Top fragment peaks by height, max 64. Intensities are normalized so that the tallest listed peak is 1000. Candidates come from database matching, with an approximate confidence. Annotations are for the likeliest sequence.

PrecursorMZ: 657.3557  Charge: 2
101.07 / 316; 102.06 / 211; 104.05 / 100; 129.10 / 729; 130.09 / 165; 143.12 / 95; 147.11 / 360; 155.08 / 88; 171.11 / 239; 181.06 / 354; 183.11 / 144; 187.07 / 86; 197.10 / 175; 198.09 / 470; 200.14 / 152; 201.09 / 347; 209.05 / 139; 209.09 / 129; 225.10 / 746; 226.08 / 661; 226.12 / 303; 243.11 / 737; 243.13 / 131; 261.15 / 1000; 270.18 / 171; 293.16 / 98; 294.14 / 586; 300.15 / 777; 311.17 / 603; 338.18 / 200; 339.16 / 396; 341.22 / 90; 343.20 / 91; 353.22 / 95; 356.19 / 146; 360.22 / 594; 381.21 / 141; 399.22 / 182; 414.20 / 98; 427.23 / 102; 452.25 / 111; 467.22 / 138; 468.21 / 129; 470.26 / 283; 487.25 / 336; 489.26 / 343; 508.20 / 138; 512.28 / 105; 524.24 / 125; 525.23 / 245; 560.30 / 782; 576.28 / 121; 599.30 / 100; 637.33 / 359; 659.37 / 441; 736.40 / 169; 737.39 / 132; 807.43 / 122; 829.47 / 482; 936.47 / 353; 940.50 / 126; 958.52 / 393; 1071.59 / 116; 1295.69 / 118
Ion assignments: y1 = 147.11 | y2 = 261.15 | y3 = 360.22 | y4 = 489.26 | y5 = 560.30 | y6 = 659.37 | y8 = 829.47 | y9 = 958.52 | y10 = 1071.59 | b2 = 243.11 | b3 = 356.19 | y1-H2O = 129.10 | y1-NH3 = 130.09 | y3-NH3 = 343.20 | y9-H2O = 940.50 | b2-H2O = 225.10 | b2-NH3 = 226.08 | b3-H2O = 338.18 | b3-NH3 = 339.16 | b4-H2O = 467.22 | b4-NH3 = 468.21 | b5-H2O = 524.24 | b5-NH3 = 525.23 | b6-H2O = 637.33 | b7-H2O = 736.40 | b8-H2O = 807.43 | b9-H2O = 936.47 | a1 = 101.07 | GL-CO internal = 143.12 | GL internal = 171.11 | EG internal = 187.07 | AE internal = 201.09 | IE internal = 243.13 | GLV internal = 270.18 | IEG internal = 300.15 | GLVA internal = 341.22 | EGLV internal = 399.22 | NIEG internal = 414.20 | immonium E = 102.06
Suggested sequence: QNIEGLVAEVNK
Probability correct: 99%
Could also be: none
Modifications: none
Theoretical neutral mass: 1312.6987 Da
Error: -1.4 ppm
Share of listed intensity explained: 72%
Cleavages seen: 9 of 11
Order taken from the database: Q1-N2, G5-L6

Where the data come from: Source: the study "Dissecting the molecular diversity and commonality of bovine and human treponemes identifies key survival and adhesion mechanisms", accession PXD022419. Experimental condition: material: cell pellet. The digestion used trypsin. Acquisition was done on Q Exactive.